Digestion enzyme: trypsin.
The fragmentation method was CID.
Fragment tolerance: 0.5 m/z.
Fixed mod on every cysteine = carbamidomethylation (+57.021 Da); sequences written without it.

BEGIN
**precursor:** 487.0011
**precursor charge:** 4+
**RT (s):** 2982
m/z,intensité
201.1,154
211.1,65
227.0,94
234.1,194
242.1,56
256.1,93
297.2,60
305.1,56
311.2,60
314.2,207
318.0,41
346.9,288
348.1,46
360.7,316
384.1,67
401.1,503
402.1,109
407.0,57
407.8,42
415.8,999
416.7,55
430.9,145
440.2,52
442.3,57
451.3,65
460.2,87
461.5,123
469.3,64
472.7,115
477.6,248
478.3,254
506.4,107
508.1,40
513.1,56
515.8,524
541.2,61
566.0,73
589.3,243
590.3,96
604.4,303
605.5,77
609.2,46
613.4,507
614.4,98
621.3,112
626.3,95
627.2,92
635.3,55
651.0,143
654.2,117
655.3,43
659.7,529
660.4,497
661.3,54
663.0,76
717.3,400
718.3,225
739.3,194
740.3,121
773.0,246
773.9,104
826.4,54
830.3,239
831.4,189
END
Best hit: LHPCLVNFHSLPEPER
Estimated confidence: 99%
Lower-ranked matches: -
Formula: C87H133N25O24S
Calculated mass: 1943.9676 Da
Bond coverage: 5 of 15
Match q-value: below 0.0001
Marked peaks: y3^2 at 201.1, b5^2 at 311.2, y5^2 at 314.2, b6^2 at 360.7, y3 at 401.1, y3 M+1 at 402.1, b4 at 508.1, b13^3 at 515.8, y5-H2O at 609.2, y10^2 at 613.4, b5 at 621.3, b11-H2O^2 at 651.0, b11^2 at 659.7, y11^2 at 663.0, b13^2 at 773.0